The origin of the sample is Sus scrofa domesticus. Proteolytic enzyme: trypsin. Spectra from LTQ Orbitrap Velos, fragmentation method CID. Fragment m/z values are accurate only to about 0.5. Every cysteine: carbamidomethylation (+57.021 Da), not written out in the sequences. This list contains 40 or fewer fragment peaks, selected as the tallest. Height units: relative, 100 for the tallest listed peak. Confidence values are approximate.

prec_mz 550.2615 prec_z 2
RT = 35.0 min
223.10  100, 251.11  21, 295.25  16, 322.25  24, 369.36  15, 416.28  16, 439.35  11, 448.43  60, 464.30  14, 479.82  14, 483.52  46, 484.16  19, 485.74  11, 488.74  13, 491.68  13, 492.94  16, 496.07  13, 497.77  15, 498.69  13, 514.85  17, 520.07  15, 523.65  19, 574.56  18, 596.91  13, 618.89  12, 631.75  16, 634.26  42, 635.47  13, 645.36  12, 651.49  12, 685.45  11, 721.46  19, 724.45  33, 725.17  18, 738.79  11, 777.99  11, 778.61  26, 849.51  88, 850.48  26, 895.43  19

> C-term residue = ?
S = serine.

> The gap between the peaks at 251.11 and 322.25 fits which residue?
Here the gap is 71.14, a match for alanine (A) with its residue mass of 71.04.

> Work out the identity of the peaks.
223.10 a2, 251.11 b2, 322.25 b3, 448.43 y4, 634.26 y5, 721.46 y6, 778.61 y7, 849.51 y8, 850.48 y8 M+1, 895.43 b8

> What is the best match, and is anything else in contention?
SYAGSWSRVS
Estimated confidence: near certain, 99%
Also possible: none close

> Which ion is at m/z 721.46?
That peak, m/z 721.46, is y6: the last 6 residues (SWSRVS), charge 1+.

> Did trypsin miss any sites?
1 found, after R8.